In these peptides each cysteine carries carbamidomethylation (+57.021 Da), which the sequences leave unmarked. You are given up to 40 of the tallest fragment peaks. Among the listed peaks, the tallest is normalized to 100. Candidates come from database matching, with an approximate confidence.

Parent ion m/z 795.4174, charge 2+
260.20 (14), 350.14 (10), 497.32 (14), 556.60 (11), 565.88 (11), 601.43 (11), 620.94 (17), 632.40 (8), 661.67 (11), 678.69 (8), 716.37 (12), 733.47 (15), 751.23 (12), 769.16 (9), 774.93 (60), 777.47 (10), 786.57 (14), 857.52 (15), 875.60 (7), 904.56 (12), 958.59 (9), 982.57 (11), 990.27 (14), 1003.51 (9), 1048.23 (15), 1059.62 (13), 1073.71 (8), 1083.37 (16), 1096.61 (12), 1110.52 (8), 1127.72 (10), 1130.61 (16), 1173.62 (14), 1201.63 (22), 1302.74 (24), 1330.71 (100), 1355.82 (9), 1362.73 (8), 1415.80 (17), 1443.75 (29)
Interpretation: SFDINRPGATAAELK (confidence 0.99)
PTMs: none
Theoretical neutral mass: 1588.8209 Da
Bond coverage: 10 of 14
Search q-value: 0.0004
Neutral mass: 1588.820 Da
Order not shown by the fragments: S1-F2, N5-R6, P7-A9
Fragment ions:
y2 260.20
y6 632.40
y9 857.52
y11 1127.72
y12 2+ 620.94
y13 1355.82
y13 2+ 678.69
b3 350.14
b6 733.47
b9 958.59
b10 1059.62
b11 1130.61
b11 2+ 565.88
b12 1201.63
b12 2+ 601.43
b13 1330.71
b14 1443.75
y11-NH3 1110.52
b6-NH3 716.37
a12 1173.62
a14 1415.80
p-H2O 2+ 786.57

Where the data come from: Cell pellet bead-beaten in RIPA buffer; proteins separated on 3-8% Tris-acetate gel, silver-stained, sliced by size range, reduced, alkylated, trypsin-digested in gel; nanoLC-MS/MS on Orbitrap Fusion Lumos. Sample conditions: run type: fraction series; organism: Candidatus Nanohaloarchaeum antarcticus with Halorubrum lacusprofundi (enrichment co-culture); material: cells (whole cell protein extract); extract: SDS-PAGE gel slice, in-gel trypsin digest; fraction: gel slice 95-175 kDa. Enzyme used for proteolysis: trypsin. Analysis was carried out on Orbitrap Fusion Lumos. Fragments were measured at unit resolution, so match them within 0.5 m/z.